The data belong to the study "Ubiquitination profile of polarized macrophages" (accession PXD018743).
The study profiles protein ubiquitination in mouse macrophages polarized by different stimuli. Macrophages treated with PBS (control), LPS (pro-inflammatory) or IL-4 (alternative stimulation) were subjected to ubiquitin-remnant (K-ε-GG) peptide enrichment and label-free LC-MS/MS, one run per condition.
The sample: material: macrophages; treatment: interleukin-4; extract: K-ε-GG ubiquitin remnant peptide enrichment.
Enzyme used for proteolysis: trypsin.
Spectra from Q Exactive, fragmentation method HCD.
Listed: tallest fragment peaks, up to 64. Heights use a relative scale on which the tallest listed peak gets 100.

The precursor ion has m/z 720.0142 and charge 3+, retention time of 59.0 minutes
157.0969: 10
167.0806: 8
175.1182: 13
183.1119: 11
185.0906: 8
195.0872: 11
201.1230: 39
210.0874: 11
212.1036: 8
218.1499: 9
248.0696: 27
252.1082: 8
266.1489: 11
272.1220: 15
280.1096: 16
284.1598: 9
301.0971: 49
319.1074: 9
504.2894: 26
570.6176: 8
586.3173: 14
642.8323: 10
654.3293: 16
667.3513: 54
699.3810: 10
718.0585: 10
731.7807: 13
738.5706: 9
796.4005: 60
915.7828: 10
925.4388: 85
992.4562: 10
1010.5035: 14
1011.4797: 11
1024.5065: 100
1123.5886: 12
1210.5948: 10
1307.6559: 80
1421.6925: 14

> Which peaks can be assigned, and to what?
y7 (1024.5065), y6 (925.4388), y10 (1307.6559), y5 (796.4005), y4 (667.3513), b3-H2O (301.0971), internal SC[Carbamidomethyl] (248.0696), y3 (504.2894), y10 2+ (654.3293), y11 (1421.6925), y1 (175.1182), y8 (1123.5886), internal PSV-H2O (266.1489), internal PS-CO (157.0969), b17 2+ (992.4562), y9 (1210.5948), b3 (319.1074), internal PSV (284.1598), internal PS-H2O (167.0806), internal NP (212.1036), internal PS (185.0906)

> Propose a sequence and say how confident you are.
ASC[Carbamidomethyl]FTGLNPSVVEEYSK[GG]R [confident]

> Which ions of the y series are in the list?
y1, y3, y4, y5, y6, y7, y8, y9, y10 and y11.